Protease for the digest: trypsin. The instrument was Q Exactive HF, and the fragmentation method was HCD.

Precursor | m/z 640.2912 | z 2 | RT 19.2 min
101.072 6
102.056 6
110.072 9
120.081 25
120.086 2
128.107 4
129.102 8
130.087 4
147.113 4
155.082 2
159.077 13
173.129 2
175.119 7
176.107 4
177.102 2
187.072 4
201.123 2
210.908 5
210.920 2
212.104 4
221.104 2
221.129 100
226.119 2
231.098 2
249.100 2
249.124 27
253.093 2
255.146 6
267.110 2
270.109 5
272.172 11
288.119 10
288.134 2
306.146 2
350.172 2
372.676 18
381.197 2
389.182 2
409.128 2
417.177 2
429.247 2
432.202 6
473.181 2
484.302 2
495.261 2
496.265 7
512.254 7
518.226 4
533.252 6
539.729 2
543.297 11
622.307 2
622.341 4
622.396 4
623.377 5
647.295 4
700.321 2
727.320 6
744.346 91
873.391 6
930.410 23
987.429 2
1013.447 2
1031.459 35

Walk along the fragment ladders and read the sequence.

A neutral mass of 1278.568 Da follows from the precursor at m/z 640.2912 with charge 2+.

Here is the y series, read from the C-terminus and starting from water plus a proton (19.018):
y1 175.119: +156.101 = R
y2 272.172: +97.053 = P
y3 432.202: +160.030 = C(+57.02)
y4 533.252: +101.050 = T
y5 647.295: +114.043 = N
y6 744.346: +97.051 = P
y7 873.391: +129.045 = E
y8 930.410: +57.019 = G
y9 1031.459: +101.049 = T
Interval from the last y ion to the full peptide (MH+): 248.12 = a gap, perhaps F + T

b series read N-terminus first; origin at a proton (1.007):
b2 249.124: +248.117 = a gap, perhaps F + T
b3 350.172: +101.048 = T

Reading, N- to C-terminus: (248.117 Da)TGEPNTC(cam)PR (unresolved stretches are given as masses).

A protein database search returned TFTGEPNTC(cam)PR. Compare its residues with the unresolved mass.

248.117: TF, 248.116 by calculation
Its calculated mass is 1278.566 Da, and the precursor gives 1278.568.

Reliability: 0.99
Matched peaks: y1 (175.119); y2 (272.172); y3 (432.202); y4 (533.252); y5 (647.295); y6 (744.346); y6²⁺ (372.676); y7 (873.391); y8 (930.410); y9 (1031.459); b2 (249.124); b3 (350.172); y2-NH3 (255.146); y6-NH3 (727.320); y9-H2O (1013.447); b4-H2O (389.182); b5-H2O (518.226); a2 (221.129); int(TG) (159.077); int(GE) (187.072); int(PN) (212.104); int(TGE-H2O) (270.109); int(TGE) (288.119); int(FTG-H2O) (288.134); int(FTG) (306.146); int(PNTC(cam)) (473.181); immonium E (102.056); immonium F (120.081)